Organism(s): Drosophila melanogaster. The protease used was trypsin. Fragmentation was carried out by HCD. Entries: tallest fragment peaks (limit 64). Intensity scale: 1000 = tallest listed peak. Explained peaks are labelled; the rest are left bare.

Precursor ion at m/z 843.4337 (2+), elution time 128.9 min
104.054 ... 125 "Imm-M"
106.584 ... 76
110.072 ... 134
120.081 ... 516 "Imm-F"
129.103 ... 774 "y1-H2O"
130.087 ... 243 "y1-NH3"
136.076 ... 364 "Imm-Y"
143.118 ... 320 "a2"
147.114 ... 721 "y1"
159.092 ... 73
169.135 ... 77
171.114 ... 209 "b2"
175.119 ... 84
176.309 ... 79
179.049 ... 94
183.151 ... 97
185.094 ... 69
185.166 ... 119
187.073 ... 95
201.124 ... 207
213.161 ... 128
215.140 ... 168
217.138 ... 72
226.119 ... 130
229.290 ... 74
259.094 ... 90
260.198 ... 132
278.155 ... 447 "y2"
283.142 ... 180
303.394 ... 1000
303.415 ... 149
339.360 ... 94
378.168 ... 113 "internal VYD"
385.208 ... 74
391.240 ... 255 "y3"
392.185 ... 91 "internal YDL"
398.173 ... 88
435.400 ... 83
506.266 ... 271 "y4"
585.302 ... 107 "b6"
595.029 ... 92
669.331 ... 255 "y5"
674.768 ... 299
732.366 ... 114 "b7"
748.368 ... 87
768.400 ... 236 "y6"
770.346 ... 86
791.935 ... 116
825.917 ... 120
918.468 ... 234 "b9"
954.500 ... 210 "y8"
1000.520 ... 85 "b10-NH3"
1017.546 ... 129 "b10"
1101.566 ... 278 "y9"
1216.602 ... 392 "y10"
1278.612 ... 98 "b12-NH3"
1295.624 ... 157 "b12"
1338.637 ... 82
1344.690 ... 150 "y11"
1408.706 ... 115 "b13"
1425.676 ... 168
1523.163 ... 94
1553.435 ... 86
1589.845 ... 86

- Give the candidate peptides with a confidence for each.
  GLGNKDFSVVYDLMK [high, 99%]

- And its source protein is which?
  3-hydroxyisobutyrate dehydrogenase, mitochondrial (Hibadh, Q9V8M5), residues 304 to 318; number of other genes with the same peptide: 1.